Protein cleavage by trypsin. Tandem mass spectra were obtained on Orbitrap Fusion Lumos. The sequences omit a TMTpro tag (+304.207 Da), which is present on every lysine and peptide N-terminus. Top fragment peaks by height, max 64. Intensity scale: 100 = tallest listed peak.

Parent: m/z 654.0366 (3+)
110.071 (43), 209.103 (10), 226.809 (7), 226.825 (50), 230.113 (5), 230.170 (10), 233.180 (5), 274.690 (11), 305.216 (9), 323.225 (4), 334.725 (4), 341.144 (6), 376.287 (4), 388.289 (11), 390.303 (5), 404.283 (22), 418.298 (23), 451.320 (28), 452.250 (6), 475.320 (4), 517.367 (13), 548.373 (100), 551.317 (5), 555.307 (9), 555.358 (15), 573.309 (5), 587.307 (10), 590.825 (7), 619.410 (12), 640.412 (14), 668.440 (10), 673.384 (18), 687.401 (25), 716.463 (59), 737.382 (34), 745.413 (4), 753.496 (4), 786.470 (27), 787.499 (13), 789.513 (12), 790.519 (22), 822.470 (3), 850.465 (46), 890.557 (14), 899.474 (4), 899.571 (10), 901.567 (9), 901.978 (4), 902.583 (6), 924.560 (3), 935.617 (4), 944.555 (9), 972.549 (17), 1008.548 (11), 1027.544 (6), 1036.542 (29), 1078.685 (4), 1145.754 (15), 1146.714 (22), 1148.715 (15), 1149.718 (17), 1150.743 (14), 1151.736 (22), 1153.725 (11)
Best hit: M(+15.99)VADLWHAPAPK
Confidence: almost certain
Mods: oxidation on M1
Chemical formula: C78[13C]14H144N18[15N]4O22S
Calculated monoisotopic mass: 1959.0897 Da
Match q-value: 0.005
Order not fixed by the main ion series: A3-D4
Explained peaks:
110.07	imm H
209.10	int(HA)
274.69	y2^2
305.22	intact tag
451.32	y1
452.25	b1
548.37	y2
551.32	b2
587.31	b7^2
619.41	y3
673.38	b4-CH4SO
716.46	y4
737.38	b4
786.47	b5-CH4SO
787.50	y5
822.47	a5
850.47	b5
924.56	y6
972.55	b6-CH4SO
1008.55	a6
1036.54	b6